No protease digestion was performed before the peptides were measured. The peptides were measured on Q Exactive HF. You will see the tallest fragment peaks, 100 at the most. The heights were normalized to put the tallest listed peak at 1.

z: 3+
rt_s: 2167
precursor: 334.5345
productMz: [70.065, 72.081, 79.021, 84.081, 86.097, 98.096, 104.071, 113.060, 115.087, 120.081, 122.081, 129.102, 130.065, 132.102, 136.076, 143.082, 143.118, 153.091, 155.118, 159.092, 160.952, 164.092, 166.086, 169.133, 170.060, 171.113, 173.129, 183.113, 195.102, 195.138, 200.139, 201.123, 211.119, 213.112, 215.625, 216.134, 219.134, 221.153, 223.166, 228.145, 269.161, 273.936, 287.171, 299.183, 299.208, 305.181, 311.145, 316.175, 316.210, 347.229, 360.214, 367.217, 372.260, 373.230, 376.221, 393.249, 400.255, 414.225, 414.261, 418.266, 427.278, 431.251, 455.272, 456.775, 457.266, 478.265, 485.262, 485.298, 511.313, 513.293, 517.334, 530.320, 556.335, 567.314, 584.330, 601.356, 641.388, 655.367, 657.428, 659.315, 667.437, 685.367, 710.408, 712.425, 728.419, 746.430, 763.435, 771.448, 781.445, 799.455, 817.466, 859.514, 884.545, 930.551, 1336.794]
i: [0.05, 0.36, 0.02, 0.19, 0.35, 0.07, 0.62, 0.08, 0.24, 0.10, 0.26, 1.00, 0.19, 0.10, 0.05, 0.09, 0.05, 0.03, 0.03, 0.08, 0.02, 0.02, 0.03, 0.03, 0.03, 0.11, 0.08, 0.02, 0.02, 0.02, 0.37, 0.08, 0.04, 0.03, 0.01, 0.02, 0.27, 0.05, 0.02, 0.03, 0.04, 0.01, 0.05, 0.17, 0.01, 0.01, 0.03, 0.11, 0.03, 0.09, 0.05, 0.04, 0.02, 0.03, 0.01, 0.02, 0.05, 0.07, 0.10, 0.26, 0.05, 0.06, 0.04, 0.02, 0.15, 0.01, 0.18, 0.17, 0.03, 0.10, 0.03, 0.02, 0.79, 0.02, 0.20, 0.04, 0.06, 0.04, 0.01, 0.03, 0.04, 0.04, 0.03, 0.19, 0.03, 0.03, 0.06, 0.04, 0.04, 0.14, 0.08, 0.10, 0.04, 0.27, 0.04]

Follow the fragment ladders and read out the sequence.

Precursor (3+) at m/z 334.5345: neutral mass 1000.582 Da.

From the C-terminus, the y series, with water plus one proton (19.018) as its origin:
y1 132.102: +113.084 = L/I
y2 219.134: +87.032 = S
y3 347.229: +128.095 = K
y4 418.266: +71.037 = A
y5 517.334: +99.068 = V
y7 859.514: +342.180 = a gap (could be R + W, in either order)
y8 930.551: +71.037 = A
End of the y ladder to MH+: 71.04 = A

b series, reading in from the N-terminus, initial value a proton (1.007):
b2 143.082: +142.075 = tentatively A + A
b3 299.183: +156.101 = R
b4 485.262: +186.079 = W
b5 584.330: +99.068 = V
b6 655.367: +71.037 = A
Last b ion to whole peptide (MH+, less water): 328.21 = a gap, left open

Matched peptide: AARWVAKSL. Calculated mass: 1000.582 Da. Caveat: nothing in these steps tells L from I.

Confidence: firm
Labelled peaks: V immonium = 72.081, K-NH3 immonium = 84.081, L/I immonium = 86.097, a2+ = 115.087, y1+ = 132.102, b2+ = 143.082, W immonium = 159.092, y2-H2O+ = 201.123, y2+ = 219.134, int AKS-H2O = 269.161, int AKS = 287.171, b3+ = 299.183, int VAK = 299.208, y3+ = 347.229, y4-H2O+ = 400.255, int ARW = 414.225, y4+ = 418.266, y8-H2O++ = 456.775, y8-NH3++ = 457.266, b4+ = 485.262, int ARWV = 513.293, y5+ = 517.334, a5+ = 556.335, b5+ = 584.330, b6+ = 655.367, y7+ = 859.514, y8+ = 930.551